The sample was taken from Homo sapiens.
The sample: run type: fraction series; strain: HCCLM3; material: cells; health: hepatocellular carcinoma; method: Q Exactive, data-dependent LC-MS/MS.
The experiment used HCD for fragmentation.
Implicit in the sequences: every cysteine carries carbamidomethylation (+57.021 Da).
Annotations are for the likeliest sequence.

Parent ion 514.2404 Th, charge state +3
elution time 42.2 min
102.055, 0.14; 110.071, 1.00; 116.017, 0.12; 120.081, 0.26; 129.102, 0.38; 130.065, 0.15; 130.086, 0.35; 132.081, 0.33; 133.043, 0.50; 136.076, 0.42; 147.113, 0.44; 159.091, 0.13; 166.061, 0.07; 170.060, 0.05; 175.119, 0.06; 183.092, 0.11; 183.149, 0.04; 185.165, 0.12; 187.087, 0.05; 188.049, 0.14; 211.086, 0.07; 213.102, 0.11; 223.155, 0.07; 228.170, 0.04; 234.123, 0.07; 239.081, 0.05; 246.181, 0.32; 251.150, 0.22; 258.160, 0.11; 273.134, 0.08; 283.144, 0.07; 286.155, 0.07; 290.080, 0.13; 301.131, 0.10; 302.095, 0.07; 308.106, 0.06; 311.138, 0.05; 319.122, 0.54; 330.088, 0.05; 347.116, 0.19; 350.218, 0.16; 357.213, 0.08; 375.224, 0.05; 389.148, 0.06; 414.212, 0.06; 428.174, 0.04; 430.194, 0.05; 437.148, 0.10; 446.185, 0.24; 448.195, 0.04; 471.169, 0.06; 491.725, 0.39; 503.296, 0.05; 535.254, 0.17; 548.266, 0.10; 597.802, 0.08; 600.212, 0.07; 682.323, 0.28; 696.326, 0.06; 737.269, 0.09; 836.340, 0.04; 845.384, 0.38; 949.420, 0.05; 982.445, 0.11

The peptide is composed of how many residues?
The peptide is 11 residues long.

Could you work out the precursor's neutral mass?
From (m/z − 1.00728) × 3 we get 1539.699 Da.

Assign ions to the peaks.
102.06 [E immonium], 110.07 [H immonium], 120.08 [F immonium], 129.10 [y1-H2O], 130.09 [y1-NH3], 133.04 [a1], 136.08 [Y immonium], 147.11 [y1], 159.09 [W immonium], 223.16 [LH-CO internal], 228.17 [y2-H2O], 246.18 [y2], 251.15 [LH internal], 258.16 [WV-CO internal], 273.13 [HY-CO internal], 283.14 [YF-CO internal], 286.16 [WV internal], 290.08 [CE internal], 301.13 [HY internal], 308.11 [FC internal], 311.14 [YF internal], 319.12 [a2], 347.12 [b2], 350.22 [VLH internal], 357.21 [y3-H2O], 375.22 [y3], 389.15 [CEV internal], 414.21 [LHY internal], 428.17 [b3-H2O], 430.19 [b6²⁺], 437.15 [FCE internal], 446.19 [b3], 448.20 [HYF internal], 471.17 [YFC internal], 491.73 [y7²⁺], 535.25 [y4], 548.27 [y8²⁺], 597.80 [y9²⁺], 600.21 [YFCE internal], 682.32 [y5], 696.33 [b5], 845.38 [y6], 982.45 [y7]

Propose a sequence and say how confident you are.
CWVLHYFCEVK
How sure: 99%

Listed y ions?
y1, y2, y3, y4, y5, y6, y7, y8 and y9.

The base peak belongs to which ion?
The ion H immonium accounts for m/z 110.071: the immonium ion of histidine.

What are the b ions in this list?
b2, b3, b5 and b6.